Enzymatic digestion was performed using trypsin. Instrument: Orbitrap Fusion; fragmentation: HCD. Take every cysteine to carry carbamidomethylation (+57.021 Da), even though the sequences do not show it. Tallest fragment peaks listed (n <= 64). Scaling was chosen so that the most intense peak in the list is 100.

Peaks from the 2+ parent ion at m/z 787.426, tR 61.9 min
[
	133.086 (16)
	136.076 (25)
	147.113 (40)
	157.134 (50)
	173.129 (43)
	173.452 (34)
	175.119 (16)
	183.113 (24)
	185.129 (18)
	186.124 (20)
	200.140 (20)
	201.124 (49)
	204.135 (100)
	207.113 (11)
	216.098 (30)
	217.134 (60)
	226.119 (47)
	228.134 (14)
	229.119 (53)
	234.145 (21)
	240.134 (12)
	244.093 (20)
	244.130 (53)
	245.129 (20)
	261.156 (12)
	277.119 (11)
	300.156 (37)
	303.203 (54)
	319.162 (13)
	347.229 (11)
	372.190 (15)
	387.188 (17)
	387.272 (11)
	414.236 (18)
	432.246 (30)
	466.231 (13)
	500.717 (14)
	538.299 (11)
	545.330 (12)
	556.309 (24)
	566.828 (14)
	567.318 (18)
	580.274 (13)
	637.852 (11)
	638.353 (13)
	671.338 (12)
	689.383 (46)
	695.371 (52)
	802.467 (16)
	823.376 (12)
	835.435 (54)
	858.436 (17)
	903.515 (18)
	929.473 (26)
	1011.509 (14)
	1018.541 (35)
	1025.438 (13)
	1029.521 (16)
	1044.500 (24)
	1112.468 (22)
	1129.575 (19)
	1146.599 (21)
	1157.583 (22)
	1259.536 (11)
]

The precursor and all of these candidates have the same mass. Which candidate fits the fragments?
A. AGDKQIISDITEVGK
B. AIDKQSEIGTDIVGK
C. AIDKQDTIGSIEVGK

C, namely AIDKQDTIGSIEVGK. How many b and y ions does each candidate match? 6 for A, 12 for B and 17 for C.

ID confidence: confident
Identified fragments:
| m/z | ion |
|---|---|
| 147.113 | y1 |
| 157.134 | a2 |
| 173.129 | int SI-CO |
| 183.113 | int SI-H2O |
| 185.129 | b2 |
| 186.124 | y2-H2O |
| 201.124 | int SI |
| 204.135 | y2 |
| 216.098 | int QD-CO |
| 229.119 | int ID |
| 244.093 | int QD |
| 244.130 | int DK |
| 300.156 | b3 |
| 303.203 | y3 |
| 372.190 | int DKQ |
| 387.188 | int DTIG |
| 414.236 | y4-H2O |
| 432.246 | y4 |
| 538.299 | b5-H2O |
| 545.330 | y5 |
| 556.309 | b5 |
| 637.852 | y12^2 |
| 671.338 | b6 |
| 689.383 | y7 |
| 695.371 | y13^2 |
| 802.467 | y8 |
| 903.515 | y9 |
| 1011.509 | b10-H2O |
| 1018.541 | y10 |
| 1029.521 | b10 |
| 1129.575 | y11-NH3 |
| 1146.599 | y11 |
Probably mixed in: TPSKIDAYGAGYISK [z=2] - y2 234.145, y3 347.229, y5 567.318, y6 638.353, y8 858.436, y9 929.473, y10 1044.500, y11 1157.583